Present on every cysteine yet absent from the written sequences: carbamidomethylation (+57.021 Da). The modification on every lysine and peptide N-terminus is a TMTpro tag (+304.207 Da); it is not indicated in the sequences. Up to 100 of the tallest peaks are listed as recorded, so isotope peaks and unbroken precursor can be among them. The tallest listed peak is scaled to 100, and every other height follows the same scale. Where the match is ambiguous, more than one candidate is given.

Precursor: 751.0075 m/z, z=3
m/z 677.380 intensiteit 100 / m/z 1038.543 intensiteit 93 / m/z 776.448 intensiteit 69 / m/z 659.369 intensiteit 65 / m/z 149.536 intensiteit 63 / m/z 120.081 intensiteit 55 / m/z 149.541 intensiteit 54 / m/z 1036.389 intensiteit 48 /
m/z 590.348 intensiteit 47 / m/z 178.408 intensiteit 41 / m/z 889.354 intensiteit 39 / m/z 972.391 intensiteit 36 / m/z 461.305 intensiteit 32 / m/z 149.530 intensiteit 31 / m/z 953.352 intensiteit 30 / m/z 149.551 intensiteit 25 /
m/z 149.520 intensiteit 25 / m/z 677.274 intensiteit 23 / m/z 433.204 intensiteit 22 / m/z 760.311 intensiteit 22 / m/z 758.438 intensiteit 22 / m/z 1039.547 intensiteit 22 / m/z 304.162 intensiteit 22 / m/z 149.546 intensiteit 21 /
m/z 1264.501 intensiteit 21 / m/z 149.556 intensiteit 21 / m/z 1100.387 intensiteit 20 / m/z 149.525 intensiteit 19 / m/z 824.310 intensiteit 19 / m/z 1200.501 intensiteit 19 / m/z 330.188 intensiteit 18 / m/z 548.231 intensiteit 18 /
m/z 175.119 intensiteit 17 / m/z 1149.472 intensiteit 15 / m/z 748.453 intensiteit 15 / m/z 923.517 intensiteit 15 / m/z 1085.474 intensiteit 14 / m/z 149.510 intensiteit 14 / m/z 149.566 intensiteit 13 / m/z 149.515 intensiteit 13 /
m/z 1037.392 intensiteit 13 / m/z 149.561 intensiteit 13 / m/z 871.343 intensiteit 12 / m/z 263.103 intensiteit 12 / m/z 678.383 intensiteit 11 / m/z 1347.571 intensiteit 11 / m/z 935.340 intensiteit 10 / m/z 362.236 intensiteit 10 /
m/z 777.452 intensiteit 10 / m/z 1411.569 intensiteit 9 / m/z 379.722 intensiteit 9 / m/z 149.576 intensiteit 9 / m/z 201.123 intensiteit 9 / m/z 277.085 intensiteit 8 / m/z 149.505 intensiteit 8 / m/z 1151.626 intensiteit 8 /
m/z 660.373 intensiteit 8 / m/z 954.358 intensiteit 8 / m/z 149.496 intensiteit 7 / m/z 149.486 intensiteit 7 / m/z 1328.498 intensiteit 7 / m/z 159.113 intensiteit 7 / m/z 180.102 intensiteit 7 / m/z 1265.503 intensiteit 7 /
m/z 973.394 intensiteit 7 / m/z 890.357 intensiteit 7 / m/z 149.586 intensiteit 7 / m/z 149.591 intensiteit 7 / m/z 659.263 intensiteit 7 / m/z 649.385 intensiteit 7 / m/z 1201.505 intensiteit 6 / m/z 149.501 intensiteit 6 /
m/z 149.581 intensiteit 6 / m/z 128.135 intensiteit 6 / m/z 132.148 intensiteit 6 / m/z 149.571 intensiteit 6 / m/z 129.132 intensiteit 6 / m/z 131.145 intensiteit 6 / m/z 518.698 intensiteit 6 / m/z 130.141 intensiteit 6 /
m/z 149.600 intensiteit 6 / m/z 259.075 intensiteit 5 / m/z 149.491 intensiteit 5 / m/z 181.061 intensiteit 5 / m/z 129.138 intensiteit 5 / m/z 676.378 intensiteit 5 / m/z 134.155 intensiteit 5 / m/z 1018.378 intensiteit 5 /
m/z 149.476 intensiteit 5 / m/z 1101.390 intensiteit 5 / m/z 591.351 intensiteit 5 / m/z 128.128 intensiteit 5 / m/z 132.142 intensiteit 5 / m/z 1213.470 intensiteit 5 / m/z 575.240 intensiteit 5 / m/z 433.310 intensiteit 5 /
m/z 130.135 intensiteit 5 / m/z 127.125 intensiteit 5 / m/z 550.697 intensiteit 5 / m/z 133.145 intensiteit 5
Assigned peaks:
* 175.119 = y1 +R
* 304.162 = y2 +E
* 433.204 = y3 +E
* 548.231 = y4 +D
* 677.274 = y5 +E
* 824.310 = y6 +M[Oxidation]
* 953.352 = y7 +E
* 1100.387 = y8 +M[Oxidation]
* 550.697 = y8++
* 1213.470 = y9 +I
* 1328.498 = y10 +D
* 362.236 = b1 +G
* 461.305 = b2 +V
* 590.348 = b3 +E
* 677.380 = b4 +S
* 776.448 = b5 +V
* 923.517 = b6 +F
* 1038.543 = b7 +D
* 1151.626 = b8 +I
* 659.263 = y5-H2O
* 760.311 = y6-CH4SO
* 889.354 = y7-CH4SO
* 935.340 = y7-H2O
* 1036.389 = y8-CH4SO
* 518.698 = y8-CH4SO++
* 1149.472 = y9-CH4SO
* 1264.501 = y10-CH4SO
* 1411.569 = y11-CH4SO
* 659.369 = b4-H2O
* 758.438 = b5-H2O
* 433.310 = a2
* 649.385 = a4
* 748.453 = a5
* 259.075 = int. M[Oxidation]E-H2O
* 263.103 = int. FD
* 277.085 = int. M[Oxidation]E
* 120.081 = immonium F
* 127.125 = tag reporter
* 128.128 = tag reporter
* 128.135 = tag reporter
* 129.132 = tag reporter
* 129.138 = tag reporter
* 130.135 = tag reporter
* 130.141 = tag reporter
* 131.145 = tag reporter
* 132.142 = tag reporter
* 132.148 = tag reporter
* 133.145 = tag reporter
* 134.155 = tag reporter
* 591.351 = b3 M+1
* 660.373 = b4-H2O M+1
* 678.383 = b4 M+1
* 777.452 = b5 M+1
* 890.357 = y7-CH4SO M+1
* 954.358 = y7 M+1
* 1037.392 = y8-CH4SO M+1
* 1039.547 = b7 M+1
* 1101.390 = y8 M+1
* 1265.503 = y10-CH4SO M+1
Shortlist:
  GVESVFDIM[Oxidation]EM[Oxidation]EDEER | secure
Calculated monoisotopic mass: 2249.9993 Da; Share of listed intensity explained: 64%; Backbone bonds with an ion: 15 of 15; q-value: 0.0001; Protein's organism: Homo sapiens; Precursor neutral mass: 2250.001 Da; Order not shown by the fragments: none

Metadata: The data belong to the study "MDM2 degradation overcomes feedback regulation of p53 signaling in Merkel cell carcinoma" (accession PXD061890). The sample analysed here came from Homo sapiens. The proteins underwent trypsin digestion. MS2 spectra: HCD, acquired on Orbitrap Fusion Lumos.